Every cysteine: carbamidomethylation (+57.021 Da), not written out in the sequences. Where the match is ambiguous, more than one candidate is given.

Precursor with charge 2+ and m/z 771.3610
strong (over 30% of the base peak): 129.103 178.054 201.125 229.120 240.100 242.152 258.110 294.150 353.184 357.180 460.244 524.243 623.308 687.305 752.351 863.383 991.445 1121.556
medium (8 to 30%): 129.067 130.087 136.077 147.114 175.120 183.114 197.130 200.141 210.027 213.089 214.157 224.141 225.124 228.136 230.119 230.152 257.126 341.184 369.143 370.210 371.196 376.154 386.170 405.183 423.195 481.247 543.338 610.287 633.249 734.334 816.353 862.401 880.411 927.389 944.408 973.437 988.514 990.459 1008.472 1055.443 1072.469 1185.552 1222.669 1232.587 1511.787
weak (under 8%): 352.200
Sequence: VEQLQQEYTEM(ox)K
Posterior probability: 0.99
Could also be: nothing close
Modifications: oxidation on M11
Monoisotopic mass: 1540.7079 Da
Mass error: -0.3 ppm
Bond coverage: 10 of 11
From protein: E3 ubiquitin/ISG15 ligase TRIM25 (TRIM25, Q14258)
Position in protein: 238-249
Neutral mass: 1540.707 Da
Residues whose order the peaks leave open: V1-E2
Fragment matches:
* 147.114 = y1+
* 294.150 = y2+
* 423.195 = y3+
* 524.243 = y4+
* 687.305 = y5+
* 816.353 = y6+
* 944.408 = y7+
* 1072.469 = y8+
* 1185.552 = y9+
* 229.120 = b2+
* 357.180 = b3+
* 129.103 = y1-H2O+
* 130.087 = y1-NH3+
* 230.152 = y2-CH4SO+
* 405.183 = y3-H2O+
* 460.244 = y4-CH4SO+
* 623.308 = y5-CH4SO+
* 752.351 = y6-CH4SO+
* 880.411 = y7-CH4SO+
* 927.389 = y7-NH3+
* 1008.472 = y8-CH4SO+
* 1055.443 = y8-NH3+
* 1121.556 = y9-CH4SO+
* 201.125 = a2+
* 353.184 = int(EQL-H2O)
* 370.210 = int(QLQ)
* 371.196 = int(EQL)
* 386.170 = int(QQE)
* 136.077 = Y immonium

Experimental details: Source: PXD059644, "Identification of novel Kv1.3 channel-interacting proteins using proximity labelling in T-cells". Derived from Homo sapiens. The digest was prepared with trypsin. Spectra from Q Exactive. Fragment peaks have been charge-reduced to 1+ wherever their charge could be determined.